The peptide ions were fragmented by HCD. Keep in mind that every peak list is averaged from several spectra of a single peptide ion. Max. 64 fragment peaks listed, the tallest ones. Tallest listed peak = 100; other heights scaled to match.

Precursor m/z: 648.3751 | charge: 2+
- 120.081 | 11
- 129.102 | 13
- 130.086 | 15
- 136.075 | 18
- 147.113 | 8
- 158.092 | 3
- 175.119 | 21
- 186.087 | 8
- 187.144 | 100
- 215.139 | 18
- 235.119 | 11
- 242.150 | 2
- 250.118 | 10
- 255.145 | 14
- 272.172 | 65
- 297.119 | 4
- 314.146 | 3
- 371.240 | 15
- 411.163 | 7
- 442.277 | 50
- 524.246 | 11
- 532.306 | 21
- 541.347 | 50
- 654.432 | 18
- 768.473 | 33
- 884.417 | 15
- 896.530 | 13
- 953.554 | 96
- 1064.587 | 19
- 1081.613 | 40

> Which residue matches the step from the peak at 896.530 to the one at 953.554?
With a residue mass of 57.021, glycine (G) matches the gap of 57.024.

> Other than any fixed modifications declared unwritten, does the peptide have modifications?
No, there is none to report.

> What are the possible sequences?
TLQGQNLVAVPR [99%]

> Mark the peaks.
158.092: y1-NH3 | 175.119: y1 | 186.087: internal QG | 187.144: a2 | 215.139: b2 | 242.150: internal LQ | 255.145: y2-NH3 | 272.172: y2 | 314.146: internal QGQ | 371.240: y3 | 442.277: y4 | 541.347: y5 | 654.432: y6 | 768.473: y7 | 896.530: y8 | 953.554: y9 | 1064.587: y10-NH3 | 1081.613: y10

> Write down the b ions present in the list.
b2.